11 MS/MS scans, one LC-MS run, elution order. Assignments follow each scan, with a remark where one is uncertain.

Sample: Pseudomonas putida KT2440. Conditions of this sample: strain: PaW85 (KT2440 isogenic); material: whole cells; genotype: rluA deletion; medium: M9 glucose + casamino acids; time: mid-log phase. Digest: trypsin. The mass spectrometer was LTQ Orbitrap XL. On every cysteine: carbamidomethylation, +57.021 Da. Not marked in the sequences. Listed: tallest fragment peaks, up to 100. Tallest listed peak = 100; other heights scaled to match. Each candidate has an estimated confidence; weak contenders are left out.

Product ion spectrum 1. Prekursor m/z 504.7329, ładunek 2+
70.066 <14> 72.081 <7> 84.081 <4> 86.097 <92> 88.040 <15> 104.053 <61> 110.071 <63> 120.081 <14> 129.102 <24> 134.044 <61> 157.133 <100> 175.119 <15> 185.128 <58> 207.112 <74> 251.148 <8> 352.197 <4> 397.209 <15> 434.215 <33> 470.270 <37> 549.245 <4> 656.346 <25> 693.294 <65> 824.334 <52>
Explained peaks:
175.119	y1
434.215	y3
549.245	y4
693.294	y6
824.334	y7
185.128	b2
157.133	a2
86.097	imm. L/I
104.053	imm. M
Sequence: ALMGSN(deam)MQR
Match confidence: 95%
Calculated monoisotopic mass: 1007.4528 Da

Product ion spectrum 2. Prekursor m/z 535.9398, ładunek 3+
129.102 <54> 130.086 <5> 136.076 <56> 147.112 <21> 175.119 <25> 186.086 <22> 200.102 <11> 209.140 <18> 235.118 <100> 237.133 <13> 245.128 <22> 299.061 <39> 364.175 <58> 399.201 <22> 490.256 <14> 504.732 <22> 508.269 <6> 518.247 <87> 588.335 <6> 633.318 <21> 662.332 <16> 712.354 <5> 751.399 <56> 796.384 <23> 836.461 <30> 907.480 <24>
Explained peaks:
147.112	y1
588.335	y5
751.399	y6
907.480	y8
186.086	b2
129.102	y1-18
130.086	y1-17
136.076	imm. Y
Sequence: GQNAQAQGVYEQALK picked at isotope +1
Match confidence: 90%
Calculated monoisotopic mass: 1603.7954 Da

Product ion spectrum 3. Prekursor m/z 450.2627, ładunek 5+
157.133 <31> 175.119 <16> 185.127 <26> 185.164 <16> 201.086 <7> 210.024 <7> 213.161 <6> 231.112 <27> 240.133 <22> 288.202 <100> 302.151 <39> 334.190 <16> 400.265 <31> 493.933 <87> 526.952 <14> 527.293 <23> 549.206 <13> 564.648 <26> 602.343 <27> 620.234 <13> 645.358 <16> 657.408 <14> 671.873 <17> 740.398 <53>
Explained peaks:
400.265	y3
657.408	y5
671.873	y11^2
740.398	y12^2
493.933	y12^3
526.952	y13^3
564.648	y14^3
602.343	y15^3
185.127	b2
157.133	a2
185.164	internal VL-28
213.161	internal VL
Sequence: LAGTVLLVHETLDQVKEPRK picked at isotope +1
Match confidence: 90%
Calculated monoisotopic mass: 2245.2794 Da

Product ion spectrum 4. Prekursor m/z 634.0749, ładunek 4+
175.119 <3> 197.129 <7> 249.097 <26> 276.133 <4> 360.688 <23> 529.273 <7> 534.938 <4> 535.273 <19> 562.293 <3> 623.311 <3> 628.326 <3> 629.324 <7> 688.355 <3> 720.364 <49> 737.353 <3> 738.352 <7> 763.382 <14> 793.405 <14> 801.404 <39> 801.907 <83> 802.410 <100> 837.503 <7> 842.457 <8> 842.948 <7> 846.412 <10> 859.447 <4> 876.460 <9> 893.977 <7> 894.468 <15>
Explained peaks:
175.119	y1
623.311	y5
720.364	y6
360.688	y6^2
688.355	y12^2
846.412	b7
629.324	prec-18^4
Sequence: VHGYFIELPTKQAEQAPGDYIR picked at isotope +1
Match confidence: 55%

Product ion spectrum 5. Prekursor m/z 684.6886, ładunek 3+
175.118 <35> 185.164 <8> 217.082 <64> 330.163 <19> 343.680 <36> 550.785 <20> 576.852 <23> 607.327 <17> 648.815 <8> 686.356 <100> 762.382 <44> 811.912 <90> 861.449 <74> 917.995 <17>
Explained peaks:
175.118	y1
648.815	y10^2
762.382	y12^2
811.912	y13^2
861.449	y14^2
917.995	y15^2
217.082	b2
330.163	b3
Sequence: SEIVVNLPFTREEYAQR picked at isotope +1
Match confidence: 90%
Calculated monoisotopic mass: 2050.0484 Da

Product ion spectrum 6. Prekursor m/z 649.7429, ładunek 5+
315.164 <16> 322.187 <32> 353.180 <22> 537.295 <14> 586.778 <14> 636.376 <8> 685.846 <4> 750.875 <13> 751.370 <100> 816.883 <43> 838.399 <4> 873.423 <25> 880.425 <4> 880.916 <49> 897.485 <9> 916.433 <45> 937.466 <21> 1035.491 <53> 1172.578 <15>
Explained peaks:
537.295	y4
636.376	y5
897.485	y7
838.399	b8
937.466	b9
Sequence: LSTNHGDIVLQLDAEKAPLTTENFVQYVK picked at isotope +1
Match confidence: 60%

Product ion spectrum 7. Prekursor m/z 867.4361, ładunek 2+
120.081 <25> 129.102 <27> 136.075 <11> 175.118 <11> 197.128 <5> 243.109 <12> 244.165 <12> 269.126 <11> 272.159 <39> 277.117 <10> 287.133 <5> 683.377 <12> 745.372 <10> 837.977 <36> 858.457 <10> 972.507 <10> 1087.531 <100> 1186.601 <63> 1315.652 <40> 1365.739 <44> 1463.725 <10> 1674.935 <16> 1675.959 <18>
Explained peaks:
175.118	y1
745.372	y7
858.457	y8
972.507	y9
1087.531	y10
1186.601	y11
1315.652	y12
272.159	b3
244.165	a3
277.117	internal FE
120.081	imm. F
Sequence: SALFEVN(deam)NIADEIAAR
Match confidence: 90%
Alternatives: SALFEVNN(deam)IADEIAAR [10%]
Calculated monoisotopic mass: 1732.8632 Da

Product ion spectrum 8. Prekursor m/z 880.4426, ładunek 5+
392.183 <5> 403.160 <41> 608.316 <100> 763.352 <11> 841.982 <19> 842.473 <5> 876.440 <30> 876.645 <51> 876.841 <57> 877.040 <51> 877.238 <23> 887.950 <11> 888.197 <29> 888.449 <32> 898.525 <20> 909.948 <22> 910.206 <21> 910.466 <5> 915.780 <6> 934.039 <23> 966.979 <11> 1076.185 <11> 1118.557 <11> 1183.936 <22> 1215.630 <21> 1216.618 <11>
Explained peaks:
1118.557	y10
1215.630	y11
608.316	y11^2
403.160	b3-17
876.440	prec-18^5
876.645	prec-17^5
392.183	internal YLD
876.841	prec-17^5 isotope
877.040	prec-17^5 2nd isotope
877.238	prec-17^5 3rd isotope
Sequence: QQYLDLSPLLGSSHIPADKPQFCEVDKNPPFDLGELAEK picked at isotope +2
Match confidence: 55%

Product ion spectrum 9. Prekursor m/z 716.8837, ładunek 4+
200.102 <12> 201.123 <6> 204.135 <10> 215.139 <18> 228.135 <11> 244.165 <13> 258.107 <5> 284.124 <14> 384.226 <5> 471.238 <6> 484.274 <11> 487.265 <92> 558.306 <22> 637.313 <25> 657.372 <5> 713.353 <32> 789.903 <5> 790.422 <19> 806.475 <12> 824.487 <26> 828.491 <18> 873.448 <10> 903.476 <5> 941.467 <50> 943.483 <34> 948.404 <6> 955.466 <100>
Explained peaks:
487.265	y4
558.306	y5
657.372	y6
873.448	y8
258.107	b3
484.274	b5
824.487	b9
806.475	b9-18
228.135	internal GLG
Sequence: AGELLLGLGIPLEQHFGPM(ox)SEVAPGWK picked at isotope +2
Match confidence: 90%
Calculated monoisotopic mass: 2861.4786 Da

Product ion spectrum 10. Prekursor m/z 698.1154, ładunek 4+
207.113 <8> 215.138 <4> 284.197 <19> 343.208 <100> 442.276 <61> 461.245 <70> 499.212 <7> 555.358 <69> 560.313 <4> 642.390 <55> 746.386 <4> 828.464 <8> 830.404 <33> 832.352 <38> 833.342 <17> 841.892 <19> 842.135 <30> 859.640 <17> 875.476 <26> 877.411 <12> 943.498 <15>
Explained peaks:
343.208	y3
442.276	y4
555.358	y5
642.390	y6
828.464	y7
943.498	y8
830.404	y16^2
284.197	b3
875.476	b8
499.212	internal PGGTGE
Sequence: GILLDTYVPGVPGGTGEAFDWSLVPAR picked at isotope +2
Match confidence: 90%
Calculated monoisotopic mass: 2786.4279 Da

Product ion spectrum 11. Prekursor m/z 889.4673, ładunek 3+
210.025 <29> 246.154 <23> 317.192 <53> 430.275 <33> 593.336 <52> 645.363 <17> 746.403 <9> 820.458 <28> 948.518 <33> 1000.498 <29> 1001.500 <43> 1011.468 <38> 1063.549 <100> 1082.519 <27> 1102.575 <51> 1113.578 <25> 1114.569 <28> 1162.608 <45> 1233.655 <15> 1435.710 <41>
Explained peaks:
246.154	y2
317.192	y3
430.275	y4
593.336	y5
820.458	y7
948.518	y8
1063.549	y9
1162.608	y10
1233.655	y11
1435.710	y13
Sequence: LNGM(ox)GLSDVLIVSDAVDQNLYLAAR picked at isotope +3
Match confidence: 80%
Alternatives: LN(deam)GM(ox)GLSDVLIVSDAVDQNLYLAAR picked at isotope +2 [10%]